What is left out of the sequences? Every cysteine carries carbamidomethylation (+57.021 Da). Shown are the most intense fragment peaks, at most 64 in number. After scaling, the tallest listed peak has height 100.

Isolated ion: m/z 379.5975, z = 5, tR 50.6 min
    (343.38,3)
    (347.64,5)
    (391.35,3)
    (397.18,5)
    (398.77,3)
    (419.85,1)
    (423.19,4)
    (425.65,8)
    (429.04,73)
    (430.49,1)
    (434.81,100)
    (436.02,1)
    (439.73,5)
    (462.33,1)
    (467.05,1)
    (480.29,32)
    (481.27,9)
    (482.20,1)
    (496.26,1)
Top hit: GERARTKDCNLLGKFE
Probability: 0.90
Competing matches: none in contention
Chemical formula: C79H132N26O26S; Calculated mass: 1892.9527 Da; Bonds covered: 4 of 15; Neutral mass: 1892.951 Da
Peak assignments: b3 343.38; y3 423.19; b11^3 434.81; y4 480.29; y4 M+1 481.27

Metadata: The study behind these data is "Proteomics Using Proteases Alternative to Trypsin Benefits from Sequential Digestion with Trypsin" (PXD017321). organism=Schizosaccharomyces pombe OY26. Conditions of this sample: strain: oy26; material: whole cell lysate; extract: in-gel digest with GluC. The digesting enzyme was Glu-C. The spectra come from LTQ Orbitrap Elite, and fragmentation was by CID. Fragment tolerance: 0.5 m/z.